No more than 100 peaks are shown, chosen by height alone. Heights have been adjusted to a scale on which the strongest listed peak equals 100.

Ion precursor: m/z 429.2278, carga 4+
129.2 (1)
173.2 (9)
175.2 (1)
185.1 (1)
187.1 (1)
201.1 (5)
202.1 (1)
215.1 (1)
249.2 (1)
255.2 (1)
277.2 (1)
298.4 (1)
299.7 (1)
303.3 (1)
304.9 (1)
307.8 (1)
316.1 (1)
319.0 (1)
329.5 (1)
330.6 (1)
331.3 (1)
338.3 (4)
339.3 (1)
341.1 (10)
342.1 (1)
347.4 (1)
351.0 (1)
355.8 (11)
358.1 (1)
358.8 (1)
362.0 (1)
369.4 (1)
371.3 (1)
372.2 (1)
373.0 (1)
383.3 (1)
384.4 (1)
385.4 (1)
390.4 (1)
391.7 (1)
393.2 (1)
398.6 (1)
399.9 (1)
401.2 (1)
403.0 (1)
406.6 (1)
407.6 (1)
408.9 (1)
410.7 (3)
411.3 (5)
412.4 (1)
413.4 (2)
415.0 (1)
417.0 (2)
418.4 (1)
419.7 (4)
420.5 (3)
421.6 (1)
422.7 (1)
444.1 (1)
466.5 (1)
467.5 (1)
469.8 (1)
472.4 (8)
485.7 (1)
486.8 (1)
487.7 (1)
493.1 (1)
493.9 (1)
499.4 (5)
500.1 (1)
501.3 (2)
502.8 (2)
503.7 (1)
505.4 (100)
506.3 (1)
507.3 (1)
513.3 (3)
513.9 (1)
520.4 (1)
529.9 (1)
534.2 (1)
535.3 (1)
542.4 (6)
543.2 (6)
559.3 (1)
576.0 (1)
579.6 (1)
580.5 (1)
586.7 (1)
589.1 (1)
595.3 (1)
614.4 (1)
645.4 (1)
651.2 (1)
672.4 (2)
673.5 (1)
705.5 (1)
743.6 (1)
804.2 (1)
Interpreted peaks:
- y2, 338.3
- y5++, 355.8
- y6++, 413.4
- y8++, 513.3
- y11+++, 472.4
- y12+++, 505.4
- y13+++, 543.2
- b2, 201.1
- b5, 542.4
- b9++, 502.8
- a2, 173.2
Best candidate: SLVNKFSIDDKEYR - 99%
Modifications: none | Formula: C76H120N20O25 | Calculated monoisotopic mass: 1712.8733 Da | Precursor mass error: +5.1 ppm | Precursor neutral mass: 1712.882 Da | Residues the ladder does not order: N4-K5, S7-I8, D10-E12, Y13-R14

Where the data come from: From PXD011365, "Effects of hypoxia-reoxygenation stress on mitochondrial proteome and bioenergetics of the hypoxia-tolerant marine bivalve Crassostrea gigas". Material from Magallana gigas was analysed. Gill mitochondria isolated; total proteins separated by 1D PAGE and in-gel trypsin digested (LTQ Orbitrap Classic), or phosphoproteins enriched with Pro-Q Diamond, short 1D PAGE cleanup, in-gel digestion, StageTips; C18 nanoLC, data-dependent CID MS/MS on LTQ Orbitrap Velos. Proteins were proteolysed with trypsin. The method of fragmentation was CID. Fragment masses are of low resolution, good to about 0.5 m/z.